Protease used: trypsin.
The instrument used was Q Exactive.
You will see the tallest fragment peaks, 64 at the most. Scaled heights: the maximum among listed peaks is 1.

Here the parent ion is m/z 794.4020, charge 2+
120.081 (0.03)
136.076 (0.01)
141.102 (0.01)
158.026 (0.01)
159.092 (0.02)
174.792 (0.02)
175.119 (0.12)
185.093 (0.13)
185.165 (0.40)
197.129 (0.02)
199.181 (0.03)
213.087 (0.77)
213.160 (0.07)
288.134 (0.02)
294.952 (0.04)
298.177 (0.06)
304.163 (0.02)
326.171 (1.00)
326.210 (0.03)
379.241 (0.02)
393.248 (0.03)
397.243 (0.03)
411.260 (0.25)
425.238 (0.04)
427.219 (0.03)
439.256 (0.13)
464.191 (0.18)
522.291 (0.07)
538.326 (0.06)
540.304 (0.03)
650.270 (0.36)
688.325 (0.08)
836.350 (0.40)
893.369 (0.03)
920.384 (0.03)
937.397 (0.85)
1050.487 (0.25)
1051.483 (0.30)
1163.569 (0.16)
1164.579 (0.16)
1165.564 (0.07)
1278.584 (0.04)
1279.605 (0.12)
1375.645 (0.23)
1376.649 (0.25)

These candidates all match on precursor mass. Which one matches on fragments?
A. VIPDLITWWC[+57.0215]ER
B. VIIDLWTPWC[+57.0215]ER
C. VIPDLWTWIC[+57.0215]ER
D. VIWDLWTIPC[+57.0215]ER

A fits best.

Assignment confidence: 0.99
Peak labels: 175.119 y1; 304.163 y2; 464.191 y3; 650.270 y4; 836.350 y5; 937.397 y6; 1050.487 y7; 1163.569 y8; 1278.584 y9; 1375.645 y10; 688.325 y10++; 213.160 b2; 425.238 b4; 538.326 b5; 185.165 a2; 397.243 a4; 185.093 internal-PD-CO; 213.087 internal-PD; 288.134 internal-TW; 326.171 internal-IPD; 439.256 internal-IPDL; 540.304 internal-PDLIT; 159.092 imm W; 1051.483 y7 isotope; 1164.579 y8 isotope; 1165.564 y8 2nd isotope; 1376.649 y10 isotope